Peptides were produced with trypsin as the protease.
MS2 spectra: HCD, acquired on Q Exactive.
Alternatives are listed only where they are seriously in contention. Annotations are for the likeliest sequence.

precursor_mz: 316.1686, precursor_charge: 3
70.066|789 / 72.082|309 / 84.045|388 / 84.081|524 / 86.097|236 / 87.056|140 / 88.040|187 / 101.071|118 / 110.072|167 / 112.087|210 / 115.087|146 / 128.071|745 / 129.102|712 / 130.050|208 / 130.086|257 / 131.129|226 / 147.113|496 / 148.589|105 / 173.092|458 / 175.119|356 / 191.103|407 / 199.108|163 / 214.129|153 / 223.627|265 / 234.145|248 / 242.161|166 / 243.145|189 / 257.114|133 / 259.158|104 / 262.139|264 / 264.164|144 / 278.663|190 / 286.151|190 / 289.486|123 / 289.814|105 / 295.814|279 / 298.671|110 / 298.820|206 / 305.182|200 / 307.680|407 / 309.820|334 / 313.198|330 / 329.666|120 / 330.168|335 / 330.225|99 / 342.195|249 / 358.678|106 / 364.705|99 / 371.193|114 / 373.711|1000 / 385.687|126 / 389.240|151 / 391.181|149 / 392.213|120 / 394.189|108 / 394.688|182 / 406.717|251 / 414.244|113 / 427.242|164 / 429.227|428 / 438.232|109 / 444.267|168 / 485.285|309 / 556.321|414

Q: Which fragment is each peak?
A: {"y1 +K": 147.113, "y2 +D": 262.139, "y3 +E": 391.181, "y6++ +AKR": 373.711, "y7++ +Q[Deamidated]": 438.232, "b5": 556.321, "b5++": 278.663, "y1-H2O": 129.102, "y1-NH3": 130.086, "y6-H2O++": 364.705, "y7-H2O++": 429.227, "a2": 173.092, "int(KRE)": 414.244, "int(Q[Deamidated]AKR)": 485.285, "Imm-E-H2O": 84.045, "Imm-K-NH3": 84.081, "Imm-D": 88.040, "Imm-R-NH3": 112.087}

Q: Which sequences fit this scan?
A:
  AQ[Deamidated]AKREDK, probability 90%

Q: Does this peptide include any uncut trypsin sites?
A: 2: after K4 and R5.